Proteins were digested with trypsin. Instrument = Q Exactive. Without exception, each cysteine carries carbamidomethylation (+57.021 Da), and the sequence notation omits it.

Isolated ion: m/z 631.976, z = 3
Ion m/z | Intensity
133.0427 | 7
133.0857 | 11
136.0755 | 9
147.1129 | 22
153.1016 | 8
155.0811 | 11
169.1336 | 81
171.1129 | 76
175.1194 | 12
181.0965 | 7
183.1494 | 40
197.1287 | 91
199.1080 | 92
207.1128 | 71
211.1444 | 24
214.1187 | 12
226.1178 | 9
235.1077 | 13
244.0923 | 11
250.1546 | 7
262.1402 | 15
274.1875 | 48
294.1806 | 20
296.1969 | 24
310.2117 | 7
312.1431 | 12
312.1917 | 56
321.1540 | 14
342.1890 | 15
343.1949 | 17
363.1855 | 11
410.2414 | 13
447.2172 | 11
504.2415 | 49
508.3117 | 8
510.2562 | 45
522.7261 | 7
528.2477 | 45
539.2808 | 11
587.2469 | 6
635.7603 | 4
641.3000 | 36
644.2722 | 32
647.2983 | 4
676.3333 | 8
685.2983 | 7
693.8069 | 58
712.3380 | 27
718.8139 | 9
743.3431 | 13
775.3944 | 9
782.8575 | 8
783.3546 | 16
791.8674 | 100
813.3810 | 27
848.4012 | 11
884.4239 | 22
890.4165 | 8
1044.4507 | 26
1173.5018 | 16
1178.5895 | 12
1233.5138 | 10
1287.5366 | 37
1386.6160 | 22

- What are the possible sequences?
  TPLPVVNECATAHGGQDK
Certainty: 99%
Other possibilities: none close

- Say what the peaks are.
  133.0427,immonium C(cam)
147.1129,y1
169.1336,internal-PV-CO
171.1129,a2
181.0965,b2-H2O
183.1494,internal-PL-CO
197.1287,internal-PV
199.1080,b2
211.1444,internal-PL
214.1187,internal-VN
244.0923,internal-NE
262.1402,y2
294.1806,b3-H2O
296.1969,internal-PVV
310.2117,internal-LPV
312.1917,b3
321.1540,y6²⁺
410.2414,internal-PVVN
447.2172,y4
504.2415,y5
508.3117,b5
522.7261,y10²⁺
528.2477,y15³⁺
539.2808,internal-PVVNE
587.2469,y11²⁺
635.7603,y12-NH3²⁺
641.3000,y6
644.2722,y12²⁺
685.2983,y13-NH3²⁺
693.8069,y13²⁺
712.3380,y7
743.3431,y14²⁺
782.8575,y15-H2O²⁺
783.3546,y15-NH3²⁺
791.8674,y15²⁺
813.3810,y8
848.4012,y16²⁺
884.4239,y9
1044.4507,y10
1173.5018,y11
1287.5366,y12
1386.6160,y13